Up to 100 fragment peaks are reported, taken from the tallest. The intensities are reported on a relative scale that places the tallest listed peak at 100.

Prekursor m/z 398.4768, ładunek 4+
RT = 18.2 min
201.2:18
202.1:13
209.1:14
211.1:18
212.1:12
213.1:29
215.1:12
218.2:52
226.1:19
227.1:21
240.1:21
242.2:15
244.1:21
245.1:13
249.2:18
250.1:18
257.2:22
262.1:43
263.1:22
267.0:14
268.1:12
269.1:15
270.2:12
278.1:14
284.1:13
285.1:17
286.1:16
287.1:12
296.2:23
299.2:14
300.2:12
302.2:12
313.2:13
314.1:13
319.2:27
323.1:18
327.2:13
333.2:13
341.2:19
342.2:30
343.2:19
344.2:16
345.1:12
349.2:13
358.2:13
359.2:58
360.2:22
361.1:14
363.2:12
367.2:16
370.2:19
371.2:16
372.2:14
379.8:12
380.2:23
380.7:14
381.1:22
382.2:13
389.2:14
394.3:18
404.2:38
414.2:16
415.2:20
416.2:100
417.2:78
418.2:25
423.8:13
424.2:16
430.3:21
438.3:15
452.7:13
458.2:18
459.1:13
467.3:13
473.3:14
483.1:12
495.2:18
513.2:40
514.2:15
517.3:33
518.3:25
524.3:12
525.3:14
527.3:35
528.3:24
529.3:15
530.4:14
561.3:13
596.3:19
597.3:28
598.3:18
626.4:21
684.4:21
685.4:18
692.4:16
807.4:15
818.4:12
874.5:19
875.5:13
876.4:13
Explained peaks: 218.2 y2 +AK, 380.7 y8^2+, 262.1 b3 +GFG, 416.2 b9^2+, 319.2 y3 or b4
Ranked matches:
  GFGGLTGQIVAALSTAK (45%)
  IVKEAHEPLAVADAK (20%)
More than one peptide fits the precursor and some of the fragments.
Precursor neutral mass: 1589.878 Da

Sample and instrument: This one is from Homo sapiens. Experimental condition: strain: HEK293A; material: cells; genotype: co-transfected NTD-RRP1B and CTD-PP1g split TurboID; treatment: biotin labeling; time: 4 h biotin labeling; extract: streptavidin affinity purification, on-bead digestion. Peptides were produced with trypsin as the protease. Mass spectrometer: LTQ Orbitrap. Fragmentation method: HCD. The fragment scans are low resolution (about ±0.5 m/z).